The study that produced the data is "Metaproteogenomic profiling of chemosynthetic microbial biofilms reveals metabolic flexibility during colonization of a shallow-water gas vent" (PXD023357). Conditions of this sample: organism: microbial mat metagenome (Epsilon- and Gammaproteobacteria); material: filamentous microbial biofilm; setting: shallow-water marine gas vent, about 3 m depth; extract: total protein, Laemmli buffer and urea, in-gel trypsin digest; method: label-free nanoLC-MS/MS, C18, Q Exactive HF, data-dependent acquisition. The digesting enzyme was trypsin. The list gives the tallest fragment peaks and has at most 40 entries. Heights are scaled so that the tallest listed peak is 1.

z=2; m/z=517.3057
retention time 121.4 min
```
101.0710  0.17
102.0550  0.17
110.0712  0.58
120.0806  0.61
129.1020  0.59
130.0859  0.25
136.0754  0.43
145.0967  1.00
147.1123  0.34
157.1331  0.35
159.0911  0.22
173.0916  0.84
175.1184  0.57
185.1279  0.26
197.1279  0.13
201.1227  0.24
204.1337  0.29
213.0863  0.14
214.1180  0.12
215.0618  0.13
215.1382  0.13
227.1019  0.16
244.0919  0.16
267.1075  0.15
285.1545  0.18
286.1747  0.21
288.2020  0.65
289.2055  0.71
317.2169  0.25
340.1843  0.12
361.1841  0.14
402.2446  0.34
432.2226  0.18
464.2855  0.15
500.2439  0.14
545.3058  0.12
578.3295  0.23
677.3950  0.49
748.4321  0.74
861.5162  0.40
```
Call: TALAVNFLGK (99%)
Mods: none; Calculated mass: 1032.5968 Da; Precursor error: +0.1 ppm; Matched intensity: 58%; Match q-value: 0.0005; Neutral mass: 1032.597 Da; Residues whose order the peaks leave open: T1-A2
Annotated peaks:
```
101.0710  0.17 (?)
102.0550  0.17 (?)
110.0712  0.58 (?)
120.0806  0.61 (F immonium)
129.1020  0.59 (y1-H2O)
130.0859  0.25 (y1-NH3)
136.0754  0.43 (?)
145.0967  1.00 (a2)
147.1123  0.34 (y1)
157.1331  0.35 (internal AL-CO)
159.0911  0.22 (?)
173.0916  0.84 (b2)
175.1184  0.57 (?)
185.1279  0.26 (internal AL)
197.1279  0.13 (?)
201.1227  0.24 (?)
204.1337  0.29 (y2)
213.0863  0.14 (?)
214.1180  0.12 (internal VN)
215.0618  0.13 (?)
215.1382  0.13 (?)
227.1019  0.16 (?)
244.0919  0.16 (?)
267.1075  0.15 (?)
285.1545  0.18 (internal AVN)
286.1747  0.21 (b3)
288.2020  0.65 (?)
289.2055  0.71 (?)
317.2169  0.25 (y3)
340.1843  0.12 (?)
361.1841  0.14 (internal VNF)
402.2446  0.34 (?)
432.2226  0.18 (internal AVNF)
464.2855  0.15 (y4)
500.2439  0.14 (?)
545.3058  0.12 (?)
578.3295  0.23 (y5)
677.3950  0.49 (y6)
748.4321  0.74 (y7)
861.5162  0.40 (y8)
```